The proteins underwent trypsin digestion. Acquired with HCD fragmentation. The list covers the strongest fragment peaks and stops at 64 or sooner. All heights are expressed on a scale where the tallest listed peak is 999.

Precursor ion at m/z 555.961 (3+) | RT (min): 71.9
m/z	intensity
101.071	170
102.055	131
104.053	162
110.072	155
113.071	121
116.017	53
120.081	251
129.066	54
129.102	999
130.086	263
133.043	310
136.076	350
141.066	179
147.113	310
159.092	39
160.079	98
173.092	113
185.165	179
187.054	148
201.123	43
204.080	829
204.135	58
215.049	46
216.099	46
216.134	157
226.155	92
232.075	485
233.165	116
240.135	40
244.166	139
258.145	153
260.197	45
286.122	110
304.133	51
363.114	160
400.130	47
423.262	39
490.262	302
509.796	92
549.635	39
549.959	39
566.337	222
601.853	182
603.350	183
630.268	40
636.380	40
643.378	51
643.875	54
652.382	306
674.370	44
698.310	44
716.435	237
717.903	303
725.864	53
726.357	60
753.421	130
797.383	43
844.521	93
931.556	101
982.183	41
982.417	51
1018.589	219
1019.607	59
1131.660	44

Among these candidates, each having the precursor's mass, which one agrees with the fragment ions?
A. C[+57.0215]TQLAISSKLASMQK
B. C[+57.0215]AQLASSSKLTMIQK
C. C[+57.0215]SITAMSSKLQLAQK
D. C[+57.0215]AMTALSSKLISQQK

D, that is, C[+57.0215]AMTALSSKLISQQK. A count of matched b and y ions gives 3 for A, 4 for B, 2 for C and 16 for D.

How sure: 99%
Peak identities:
* 101.071 = imm Q
* 104.053 = imm M
* 129.102 = y1-H2O
* 130.086 = y1-NH3
* 133.043 = a1
* 147.113 = y1
* 173.092 = internal TA
* 201.123 = internal LS
* 204.080 = a2
* 216.099 = internal SQ
* 216.134 = internal SK
* 232.075 = b2
* 258.145 = y2-NH3
* 286.122 = internal AMT-H2O
* 304.133 = internal AMT
* 363.114 = b3
* 490.262 = y4
* 509.796 = y9^2
* 549.959 = precursor-H2O^3
* 566.337 = y10^2
* 601.853 = y11^2
* 603.350 = y5
* 630.268 = b6-H2O
* 643.378 = y12-H2O^2
* 643.875 = y12-NH3^2
* 652.382 = y12^2
* 716.435 = y6
* 717.903 = y13^2
* 753.421 = y14^2
* 844.521 = y7
* 931.556 = y8
* 1018.589 = y9
* 1131.660 = y10